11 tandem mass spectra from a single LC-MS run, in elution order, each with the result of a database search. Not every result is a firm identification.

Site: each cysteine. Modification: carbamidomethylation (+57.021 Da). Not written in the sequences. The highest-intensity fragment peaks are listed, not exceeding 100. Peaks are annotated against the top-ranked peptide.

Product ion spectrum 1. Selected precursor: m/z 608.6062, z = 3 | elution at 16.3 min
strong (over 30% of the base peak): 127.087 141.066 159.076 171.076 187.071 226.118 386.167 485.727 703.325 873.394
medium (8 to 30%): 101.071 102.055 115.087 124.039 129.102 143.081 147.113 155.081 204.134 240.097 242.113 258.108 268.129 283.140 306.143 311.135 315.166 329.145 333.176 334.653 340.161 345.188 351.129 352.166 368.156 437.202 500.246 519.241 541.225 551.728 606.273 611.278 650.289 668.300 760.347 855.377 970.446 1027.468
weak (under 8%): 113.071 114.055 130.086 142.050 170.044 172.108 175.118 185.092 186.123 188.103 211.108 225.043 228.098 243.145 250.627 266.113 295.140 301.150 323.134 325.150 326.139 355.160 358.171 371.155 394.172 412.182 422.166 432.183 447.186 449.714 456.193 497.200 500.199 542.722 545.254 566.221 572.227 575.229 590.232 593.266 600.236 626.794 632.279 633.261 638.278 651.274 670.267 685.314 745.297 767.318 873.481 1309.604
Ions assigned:
m/z 147.113: y1
m/z 204.134: y2
m/z 333.176: y3
m/z 519.241: y5
m/z 606.273: y6
m/z 703.325: y7
m/z 352.166: y7²⁺
m/z 760.347: y8
m/z 873.394: y9
m/z 437.202: y9²⁺
m/z 970.446: y10
m/z 485.727: y10²⁺
m/z 1027.468: y11
m/z 626.794: y13²⁺
m/z 1309.604: y14
m/z 187.071: b2
m/z 572.227: b7
m/z 129.102: y1-H2O
m/z 130.086: y1-NH3
m/z 186.123: y2-H2O
m/z 315.166: y3-H2O
m/z 685.314: y7-H2O
m/z 855.377: y9-H2O
m/z 497.200: b6-H2O
m/z 651.274: b8-H2O
m/z 159.076: a2
m/z 226.118: int. AGP
m/z 240.097: int. P(ox)GS-H2O
m/z 242.113: int. GPS
m/z 258.108: int. P(ox)GS
m/z 268.129: int. GPP(ox)
m/z 283.140: int. GPQ
m/z 325.150: int. GPP(ox)G
m/z 329.145: int. P(ox)GSA
m/z 340.161: int. GPQG
m/z 355.160: int. P(ox)GPS
m/z 371.155: int. PSGE
m/z 386.167: int. P(ox)GSAG
m/z 412.182: int. P(ox)GPSG
m/z 500.199: int. PSGEE
m/z 541.225: int. P(ox)GPSGE
m/z 101.071: imm. Q
m/z 102.055: imm. E
Peptide matches:
- GEP(ox)GSAGPQGPP(ox)GPSGEEGK, toss-up, 55%
- anything else, toss-up, 45%
Measured neutral mass: 1822.797 Da

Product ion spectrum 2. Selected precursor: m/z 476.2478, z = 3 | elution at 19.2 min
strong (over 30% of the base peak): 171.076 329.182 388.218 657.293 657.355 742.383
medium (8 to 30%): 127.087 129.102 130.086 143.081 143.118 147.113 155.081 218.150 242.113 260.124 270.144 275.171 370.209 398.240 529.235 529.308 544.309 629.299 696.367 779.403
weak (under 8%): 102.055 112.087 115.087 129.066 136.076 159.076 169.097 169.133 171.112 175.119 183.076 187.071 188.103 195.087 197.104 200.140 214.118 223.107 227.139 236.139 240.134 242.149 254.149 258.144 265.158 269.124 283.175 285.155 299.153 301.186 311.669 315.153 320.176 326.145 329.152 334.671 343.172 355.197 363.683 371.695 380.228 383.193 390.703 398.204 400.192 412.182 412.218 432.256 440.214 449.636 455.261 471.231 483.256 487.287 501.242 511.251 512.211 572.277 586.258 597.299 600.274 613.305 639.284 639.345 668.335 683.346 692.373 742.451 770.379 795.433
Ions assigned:
m/z 147.113: y1
m/z 218.150: y2
m/z 275.171: y3
m/z 388.218: y4
m/z 487.287: y5
m/z 544.309: y6
m/z 657.355: y7
m/z 329.182: y7²⁺
m/z 187.071: b2
m/z 343.172: b3
m/z 400.192: b4
m/z 529.235: b5
m/z 600.274: b6
m/z 657.293: b7
m/z 329.152: b7²⁺
m/z 770.379: b8
m/z 129.102: y1-H2O
m/z 130.086: y1-NH3
m/z 200.140: y2-H2O
m/z 258.144: y3-NH3
m/z 370.209: y4-H2O
m/z 326.145: b3-NH3
m/z 512.211: b5-NH3
m/z 639.284: b7-H2O
m/z 511.251: b11-H2O²⁺
m/z 159.076: a2
m/z 501.242: a5
m/z 572.277: a6
m/z 629.299: a7
m/z 742.383: a8
m/z 129.066: int. AG
m/z 143.081: int. P(ox)G-CO
m/z 143.118: int. GI-CO
m/z 171.076: int. P(ox)G
m/z 171.112: int. GI
m/z 227.139: int. IP(ox)
m/z 242.113: int. P(ox)GA
m/z 242.149: int. AGI
m/z 270.144: int. P(ox)GV
m/z 355.197: int. AGIP(ox)
m/z 383.193: int. P(ox)GVP(ox)
m/z 440.214: int. P(ox)GVP(ox)G
m/z 102.055: imm. E
m/z 112.087: imm. R-NH3
Peptide matches:
- GERGEAGIP(ox)GVP(ox)GAK, very likely, 90%
Intensity explained: 75% | Measured neutral mass: 1425.722 Da

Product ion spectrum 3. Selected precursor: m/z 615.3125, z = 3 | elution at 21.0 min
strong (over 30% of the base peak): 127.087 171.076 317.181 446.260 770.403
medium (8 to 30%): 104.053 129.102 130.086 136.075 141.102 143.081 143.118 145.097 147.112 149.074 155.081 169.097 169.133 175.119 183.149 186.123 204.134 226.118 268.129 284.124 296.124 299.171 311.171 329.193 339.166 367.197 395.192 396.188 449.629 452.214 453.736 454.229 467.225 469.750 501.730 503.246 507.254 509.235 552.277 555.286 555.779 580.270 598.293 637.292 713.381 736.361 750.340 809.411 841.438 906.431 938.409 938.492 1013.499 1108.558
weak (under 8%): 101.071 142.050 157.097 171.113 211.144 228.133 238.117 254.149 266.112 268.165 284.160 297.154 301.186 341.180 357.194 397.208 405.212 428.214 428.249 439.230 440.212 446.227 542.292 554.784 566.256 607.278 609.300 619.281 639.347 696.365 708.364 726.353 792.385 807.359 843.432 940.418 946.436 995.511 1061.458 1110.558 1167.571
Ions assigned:
m/z 147.112: y1
m/z 204.134: y2
m/z 317.181: y3
m/z 446.227: y4
m/z 503.246: y5
m/z 713.381: y7
m/z 357.194: y7²⁺
m/z 770.403: y8
m/z 841.438: y9
m/z 938.492: y10
m/z 469.750: y10²⁺
m/z 995.511: y11
m/z 1108.558: y12
m/z 554.784: y12²⁺
m/z 157.097: b2
m/z 254.149: b3
m/z 367.197: b4
m/z 736.361: b9
m/z 906.431: b11
m/z 130.086: y1-NH3
m/z 186.123: y2-H2O
m/z 299.171: y3-H2O
m/z 428.214: y4-H2O
m/z 129.102: a2
m/z 708.364: a9
m/z 609.300: precursor-H2O³⁺
m/z 226.118: int. GPA
m/z 268.129: int. GPP(ox)
m/z 268.165: int. GPL
m/z 284.124: int. P(ox)GP(ox)
m/z 339.166: int. AP(ox)GP
m/z 396.188: int. P(ox)GPAG
m/z 397.208: int. PLGE
m/z 452.214: int. PP(ox)GP(ox)A
m/z 509.235: int. PP(ox)GP(ox)AG
Peptide matches:
- VGPP(ox)GP(ox)AGAP(ox)GPAGPLGEP(ox)GK, toss-up, 40%
- VGP(ox)P(ox)GPAGAP(ox)GPAGPLGEP(ox)GK, long shot, 30%
- anything else, long shot, 30%
Measured neutral mass: 1842.916 Da

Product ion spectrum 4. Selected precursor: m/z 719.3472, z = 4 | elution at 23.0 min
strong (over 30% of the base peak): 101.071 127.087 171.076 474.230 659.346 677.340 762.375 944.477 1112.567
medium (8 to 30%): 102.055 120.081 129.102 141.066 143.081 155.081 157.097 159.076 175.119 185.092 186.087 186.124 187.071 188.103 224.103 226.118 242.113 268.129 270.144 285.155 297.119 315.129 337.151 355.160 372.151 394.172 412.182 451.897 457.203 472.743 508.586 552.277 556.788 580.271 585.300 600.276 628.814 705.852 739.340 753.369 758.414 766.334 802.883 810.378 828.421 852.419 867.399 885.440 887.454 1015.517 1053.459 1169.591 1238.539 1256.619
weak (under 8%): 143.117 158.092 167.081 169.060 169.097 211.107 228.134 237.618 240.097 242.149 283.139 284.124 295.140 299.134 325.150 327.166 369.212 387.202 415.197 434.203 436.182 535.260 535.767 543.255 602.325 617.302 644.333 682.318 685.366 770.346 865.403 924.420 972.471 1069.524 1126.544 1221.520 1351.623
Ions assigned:
m/z 175.119: y1
m/z 474.230: y4
m/z 237.618: y4²⁺
m/z 602.325: y5
m/z 659.346: y6
m/z 758.414: y7
m/z 887.454: y8
m/z 944.477: y9
m/z 472.743: y9²⁺
m/z 1015.517: y10
m/z 1112.567: y11
m/z 556.788: y11²⁺
m/z 1169.591: y12
m/z 585.300: y12²⁺
m/z 1256.619: y13
m/z 628.814: y13²⁺
m/z 677.340: y14²⁺
m/z 451.897: y14³⁺
m/z 705.852: y15²⁺
m/z 762.375: y16²⁺
m/z 508.586: y16³⁺
m/z 187.071: b2
m/z 315.129: b3
m/z 372.151: b4
m/z 1053.459: b11
m/z 1238.539: b13
m/z 1351.623: b14
m/z 158.092: y1-NH3
m/z 457.203: y4-NH3
m/z 753.369: y16-H2O²⁺
m/z 169.060: b2-H2O
m/z 297.119: b3-H2O
m/z 1221.520: b13-NH3
m/z 159.076: a2
m/z 127.087: int. GP-CO
m/z 129.102: int. VG-CO
m/z 143.081: int. P(ox)G-CO
m/z 155.081: int. GP
m/z 157.097: int. VG
m/z 167.081: int. PS-H2O
m/z 169.097: int. PA
m/z 171.076: int. P(ox)G
m/z 185.092: int. PS
m/z 186.087: int. QG
m/z 186.124: int. GK
m/z 211.107: int. PP(ox)
m/z 224.103: int. GPS-H2O
m/z 226.118: int. GPA
m/z 242.113: int. GPS
m/z 242.149: int. KP(ox)
m/z 268.129: int. GPP(ox)
m/z 283.139: int. QGP
m/z 299.134: int. GPSG
m/z 325.150: int. GPP(ox)G
m/z 355.160: int. P(ox)GPS
m/z 412.182: int. EQGP
m/z 415.197: int. PP(ox)GF
m/z 543.255: int. PP(ox)GFQ
m/z 600.276: int. PP(ox)GFQG
m/z 101.071: imm. Q
m/z 102.055: imm. E
m/z 120.081: imm. F
Peptide matches:
- GEQGPP(ox)GPP(ox)GFQGLP(ox)GPSGPAGEVGKP(ox)GER, toss-up, 55%
- GEQGPPGP(ox)P(ox)GFQGLP(ox)GPSGPAGEVGKP(ox)GER, long shot, 10%
- anything else, long shot, 35%
Measured neutral mass: 2873.360 Da

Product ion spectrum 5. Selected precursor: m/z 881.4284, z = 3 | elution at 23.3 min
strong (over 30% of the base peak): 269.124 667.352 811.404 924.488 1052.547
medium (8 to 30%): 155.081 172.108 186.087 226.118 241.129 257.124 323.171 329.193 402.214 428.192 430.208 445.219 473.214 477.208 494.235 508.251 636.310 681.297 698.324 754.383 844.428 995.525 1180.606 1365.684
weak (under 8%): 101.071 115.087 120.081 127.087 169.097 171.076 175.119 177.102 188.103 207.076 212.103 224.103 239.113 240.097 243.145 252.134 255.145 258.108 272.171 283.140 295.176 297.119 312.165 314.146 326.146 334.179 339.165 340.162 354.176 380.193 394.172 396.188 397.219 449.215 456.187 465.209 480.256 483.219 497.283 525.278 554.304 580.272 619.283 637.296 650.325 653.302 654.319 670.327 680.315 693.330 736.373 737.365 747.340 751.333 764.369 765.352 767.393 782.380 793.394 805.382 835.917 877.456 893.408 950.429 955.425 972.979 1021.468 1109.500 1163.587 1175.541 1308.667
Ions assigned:
m/z 175.119: y1
m/z 272.171: y2
m/z 329.193: y3
m/z 497.283: y5
m/z 554.304: y6
m/z 667.352: y7
m/z 334.179: y7²⁺
m/z 754.383: y8
m/z 811.404: y9
m/z 924.488: y10
m/z 995.525: y11
m/z 1052.547: y12
m/z 1180.606: y13
m/z 1308.667: y14
m/z 1365.684: y15
m/z 767.393: y17²⁺
m/z 844.428: y19²⁺
m/z 972.979: y22²⁺
m/z 473.214: b5
m/z 698.324: b8
m/z 955.425: b11
m/z 1109.500: b13
m/z 255.145: y2-NH3
m/z 312.165: y3-NH3
m/z 480.256: y5-NH3
m/z 650.325: y7-NH3
m/z 736.373: y8-H2O
m/z 793.394: y9-H2O
m/z 1163.587: y13-NH3
m/z 835.917: y19-NH3²⁺
m/z 456.187: b5-NH3
m/z 680.315: b8-H2O
m/z 681.297: b8-NH3
m/z 177.102: a2
m/z 445.219: a5
m/z 670.327: a8
m/z 127.087: int. PG-CO
m/z 155.081: int. PG
m/z 169.097: int. PA
m/z 171.076: int. P(ox)G
m/z 186.087: int. GQ
m/z 212.103: int. NP
m/z 226.118: int. PGA
m/z 240.097: int. P(ox)GS-H2O
m/z 252.134: int. PGP
m/z 257.124: int. QQ
m/z 258.108: int. P(ox)GS
m/z 269.124: int. PGN
m/z 283.140: int. GPAG
m/z 314.146: int. GQQ
m/z 323.171: int. PGPA
m/z 326.146: int. GNPG
m/z 339.165: int. PGAP(ox)
m/z 340.162: int. NPGA
m/z 354.176: int. PAGQ
m/z 380.193: int. PGPAG
m/z 396.188: int. PGAP(ox)G
m/z 483.219: int. PGAP(ox)GS
m/z 494.235: int. PGNPGA
m/z 508.251: int. PGPAGQ
m/z 101.071: imm. Q
m/z 120.081: imm. F
Peptide matches:
- GFPGNPGAP(ox)GSPGPAGQQGAIGSP(ox)GPAGPR, likely, 70%
- anything else, long shot, 30%
Measured neutral mass: 2641.263 Da

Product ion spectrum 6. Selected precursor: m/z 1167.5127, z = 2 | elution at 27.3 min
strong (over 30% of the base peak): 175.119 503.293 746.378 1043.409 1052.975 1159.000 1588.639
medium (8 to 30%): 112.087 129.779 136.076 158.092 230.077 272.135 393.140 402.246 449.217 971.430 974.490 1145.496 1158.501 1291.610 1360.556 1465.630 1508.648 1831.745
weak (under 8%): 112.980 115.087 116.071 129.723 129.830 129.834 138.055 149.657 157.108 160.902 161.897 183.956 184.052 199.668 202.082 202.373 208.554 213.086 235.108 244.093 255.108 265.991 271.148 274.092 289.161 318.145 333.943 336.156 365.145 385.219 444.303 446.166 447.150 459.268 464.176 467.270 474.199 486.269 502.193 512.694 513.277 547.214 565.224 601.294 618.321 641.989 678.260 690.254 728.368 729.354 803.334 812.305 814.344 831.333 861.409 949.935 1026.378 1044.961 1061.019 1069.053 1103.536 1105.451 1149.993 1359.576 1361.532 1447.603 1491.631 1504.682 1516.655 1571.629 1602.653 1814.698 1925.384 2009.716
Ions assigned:
m/z 175.119: y1
m/z 289.161: y2
m/z 402.246: y3
m/z 503.293: y4
m/z 618.321: y5
m/z 746.378: y6
m/z 861.409: y7
m/z 974.490: y8
m/z 1103.536: y9
m/z 1291.610: y11
m/z 1052.975: y18²⁺
m/z 230.077: b2
m/z 393.140: b3
m/z 464.176: b4
m/z 565.224: b5
m/z 1043.409: b9
m/z 1588.639: b14
m/z 157.108: y1-H2O
m/z 158.092: y1-NH3
m/z 272.135: y2-NH3
m/z 385.219: y3-NH3
m/z 486.269: y4-NH3
m/z 601.294: y5-NH3
m/z 728.368: y6-H2O
m/z 729.354: y6-NH3
m/z 1508.648: y13-NH3
m/z 446.166: b4-H2O
m/z 447.150: b4-NH3
m/z 547.214: b5-H2O
m/z 678.260: b6-H2O
m/z 1026.378: b9-NH3
m/z 1571.629: b14-NH3
m/z 1814.698: b16-NH3
m/z 202.082: a2
m/z 365.145: a3
m/z 1158.501: precursor-H2O²⁺
m/z 1159.000: precursor-NH3²⁺
m/z 235.108: int. YA
m/z 244.093: int. DQ
m/z 318.145: int. YAT-H2O
m/z 336.156: int. YAT
m/z 112.087: imm. R-NH3
m/z 136.076: imm. Y
Peptide matches:
- NDYATMLPDSTEIDQDTINR plus a sodium ion in place of a proton (+21.982 Da), site not determined, very likely, 90%
Measured neutral mass: 2333.011 Da

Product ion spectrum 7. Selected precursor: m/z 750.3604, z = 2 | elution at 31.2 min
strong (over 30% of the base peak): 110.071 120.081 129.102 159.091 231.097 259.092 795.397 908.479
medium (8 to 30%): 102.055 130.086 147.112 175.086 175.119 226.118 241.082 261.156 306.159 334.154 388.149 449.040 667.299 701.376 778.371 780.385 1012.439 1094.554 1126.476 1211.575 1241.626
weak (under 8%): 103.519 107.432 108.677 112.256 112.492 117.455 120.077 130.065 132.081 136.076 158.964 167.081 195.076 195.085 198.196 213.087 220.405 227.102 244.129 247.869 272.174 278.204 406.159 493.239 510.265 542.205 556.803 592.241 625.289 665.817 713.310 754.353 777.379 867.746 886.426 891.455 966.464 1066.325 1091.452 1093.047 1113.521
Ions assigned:
m/z 147.112: y1
m/z 261.156: y2
m/z 625.289: y5
m/z 795.397: y7
m/z 908.479: y8
m/z 1094.554: y9
m/z 1241.626: y10
m/z 259.092: b2
m/z 406.159: b3
m/z 592.241: b4
m/z 1012.439: b8
m/z 1126.476: b9
m/z 129.102: y1-H2O
m/z 130.086: y1-NH3
m/z 244.129: y2-NH3
m/z 777.379: y7-H2O
m/z 778.371: y7-NH3
m/z 891.455: y8-NH3
m/z 241.082: b2-H2O
m/z 388.149: b3-H2O
m/z 102.055: a1
m/z 231.097: a2
m/z 306.159: int. FW-CO
m/z 334.154: int. FW
m/z 120.081: imm. F
m/z 159.091: imm. W
Peptide matches:
- EEFWLGLDNLNK and a sodium ion in place of a proton (+21.982 Da), position not fixed by the fragments, very likely, 90%
Measured neutral mass: 1498.706 Da

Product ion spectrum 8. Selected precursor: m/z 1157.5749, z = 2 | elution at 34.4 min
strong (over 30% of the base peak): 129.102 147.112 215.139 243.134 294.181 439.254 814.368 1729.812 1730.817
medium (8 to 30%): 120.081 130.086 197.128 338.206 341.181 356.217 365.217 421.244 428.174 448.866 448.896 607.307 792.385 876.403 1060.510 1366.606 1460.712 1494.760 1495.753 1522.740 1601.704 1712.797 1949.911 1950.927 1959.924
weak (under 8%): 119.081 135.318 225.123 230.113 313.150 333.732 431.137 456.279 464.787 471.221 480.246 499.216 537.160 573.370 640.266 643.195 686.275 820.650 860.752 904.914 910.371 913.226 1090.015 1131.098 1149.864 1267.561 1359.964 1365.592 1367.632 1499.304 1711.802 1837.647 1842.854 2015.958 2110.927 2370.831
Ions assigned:
m/z 147.112: y1
m/z 294.181: y2
m/z 365.217: y3
m/z 480.246: y4
m/z 792.385: y7
m/z 1729.812: y15
m/z 243.134: b2
m/z 356.217: b3
m/z 876.403: b8
m/z 1522.740: b13
m/z 1949.911: b17
m/z 129.102: y1-H2O
m/z 130.086: y1-NH3
m/z 1711.802: y15-H2O
m/z 1712.797: y15-NH3
m/z 225.123: b2-H2O
m/z 338.206: b3-H2O
m/z 439.254: b4-H2O
m/z 215.139: a2
m/z 1494.760: a13
m/z 197.128: int. VP
m/z 230.113: int. TQ
m/z 313.150: int. PTN
m/z 428.174: int. PTND
m/z 456.279: int. LLTQ
m/z 499.216: int. PTNDA
m/z 120.081: imm. F
m/z 1495.753: a13 M+1
m/z 1730.817: y15 M+1
Peptide matches:
- ELLTQPGDWTLFVPTNDAFK and a sodium ion in place of a proton (+21.982 Da), position not fixed by the fragments, toss-up, 40%
- anything else, toss-up, 60%
Measured neutral mass: 2313.135 Da

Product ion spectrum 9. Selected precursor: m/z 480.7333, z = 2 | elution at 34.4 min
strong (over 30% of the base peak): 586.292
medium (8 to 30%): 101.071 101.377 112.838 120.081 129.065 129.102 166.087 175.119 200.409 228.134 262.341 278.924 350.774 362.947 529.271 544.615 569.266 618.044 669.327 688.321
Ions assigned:
m/z 175.119: y1
m/z 529.271: y5
m/z 586.292: y6
m/z 129.065: b2
m/z 228.134: b3
m/z 569.266: y6-NH3
m/z 669.327: y7-CH4SO
m/z 101.071: a2
Peptide matches:
- AGVM(ox)GPP(ox)GSR, likely, 70%
- anything else, long shot, 30%
Measured neutral mass: 959.452 Da

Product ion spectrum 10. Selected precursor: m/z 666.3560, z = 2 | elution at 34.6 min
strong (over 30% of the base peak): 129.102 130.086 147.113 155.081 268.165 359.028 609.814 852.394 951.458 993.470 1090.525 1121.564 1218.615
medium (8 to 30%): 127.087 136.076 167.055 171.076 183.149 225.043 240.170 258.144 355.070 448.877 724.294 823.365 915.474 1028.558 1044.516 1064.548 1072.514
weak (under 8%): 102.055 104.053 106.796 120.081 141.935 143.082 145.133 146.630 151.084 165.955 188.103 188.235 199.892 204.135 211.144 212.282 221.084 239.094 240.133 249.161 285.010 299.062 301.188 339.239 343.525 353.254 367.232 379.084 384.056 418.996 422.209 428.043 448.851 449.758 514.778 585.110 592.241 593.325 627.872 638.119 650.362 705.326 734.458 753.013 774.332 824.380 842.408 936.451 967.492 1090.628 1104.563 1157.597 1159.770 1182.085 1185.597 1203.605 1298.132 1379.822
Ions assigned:
m/z 147.113: y1
m/z 592.241: y4
m/z 705.326: y5
m/z 852.394: y6
m/z 951.458: y7
m/z 1064.548: y8
m/z 1121.564: y9
m/z 1218.615: y10
m/z 609.814: y10²⁺
m/z 211.144: b2
m/z 268.165: b3
m/z 1185.597: b10
m/z 129.102: y1-H2O
m/z 130.086: y1-NH3
m/z 183.149: a2
m/z 240.170: a3
m/z 1157.597: a10
m/z 127.087: int. PG-CO
m/z 155.081: int. PG
m/z 367.232: int. PGLV
m/z 104.053: imm. M
m/z 120.081: imm. F
m/z 136.076: imm. Y
Peptide matches:
- LPGLVFLYMEK plus a sodium ion in place of a proton (+21.982 Da), site not determined, very likely, 90%
Measured neutral mass: 1330.697 Da

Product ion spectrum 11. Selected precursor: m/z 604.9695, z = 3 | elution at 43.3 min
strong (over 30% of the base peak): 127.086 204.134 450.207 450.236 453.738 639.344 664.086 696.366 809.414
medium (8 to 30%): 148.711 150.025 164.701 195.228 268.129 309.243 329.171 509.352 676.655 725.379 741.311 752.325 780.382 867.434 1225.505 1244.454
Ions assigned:
m/z 204.134: y2
m/z 639.344: y7
m/z 696.366: y8
m/z 809.414: y9
m/z 453.738: y10²⁺
m/z 780.382: y18²⁺
m/z 268.129: int. GPP(ox)
Peptide matches:
- VGPP(ox)GPSGNAGPP(ox)GPP(ox)GPAGK, long shot, 30%
- anything else, likely, 70%
Measured neutral mass: 1811.887 Da

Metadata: Organism of origin: Homo sapiens. Sample details: material: Dupuytren's nodule explant tissue; clinical group: Dupuytren's disease. Digestion enzyme: trypsin. Acquired on Q Exactive.